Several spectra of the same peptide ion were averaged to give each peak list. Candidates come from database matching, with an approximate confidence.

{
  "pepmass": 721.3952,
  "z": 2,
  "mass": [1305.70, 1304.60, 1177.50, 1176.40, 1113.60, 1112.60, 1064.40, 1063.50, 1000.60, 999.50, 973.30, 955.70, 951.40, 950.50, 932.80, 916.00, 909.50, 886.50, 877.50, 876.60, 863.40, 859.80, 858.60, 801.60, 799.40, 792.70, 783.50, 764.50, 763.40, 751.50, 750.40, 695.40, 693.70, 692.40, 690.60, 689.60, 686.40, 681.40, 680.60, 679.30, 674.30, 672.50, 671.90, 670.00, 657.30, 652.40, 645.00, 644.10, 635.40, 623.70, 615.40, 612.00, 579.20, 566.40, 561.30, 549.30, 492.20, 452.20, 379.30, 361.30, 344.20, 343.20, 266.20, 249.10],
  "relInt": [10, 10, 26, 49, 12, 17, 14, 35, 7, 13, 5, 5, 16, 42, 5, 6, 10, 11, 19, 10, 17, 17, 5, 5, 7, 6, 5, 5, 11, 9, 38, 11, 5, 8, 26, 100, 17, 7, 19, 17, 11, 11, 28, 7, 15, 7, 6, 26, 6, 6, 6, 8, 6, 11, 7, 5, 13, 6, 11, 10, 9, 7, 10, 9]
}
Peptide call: HQLLSIALNGM[Oxidation]TK - confident, 99%
Elemental formula: C62H108N18O19S
From protein: Altronate oxidoreductase (uxaB, P0A6L7)
Organism: Escherichia coli
Annotation:
- 249.10: b2-17
- 266.20: b2
- 379.30: b3
- 452.20: y4
- 492.20: b4
- 549.30: y5-17
- 561.30: b5-18
- 579.20: b5
- 674.30: b6-18
- 679.30: y6
- 692.40: b6
- 750.40: y7
- 751.50: y7 M+1
- 763.40: b7
- 764.50: b7 M+1
- 858.60: b8-18
- 863.40: y8
- 876.60: b8
- 950.50: y9
- 951.40: y9 M+1
- 1063.50: y10
- 1064.40: y10 M+1
- 1304.60: y12
- 1305.70: y12 M+1

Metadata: The sample under study is from Escherichia coli. Fragmented using CID. The fragment scans are low resolution (about ±0.5 m/z).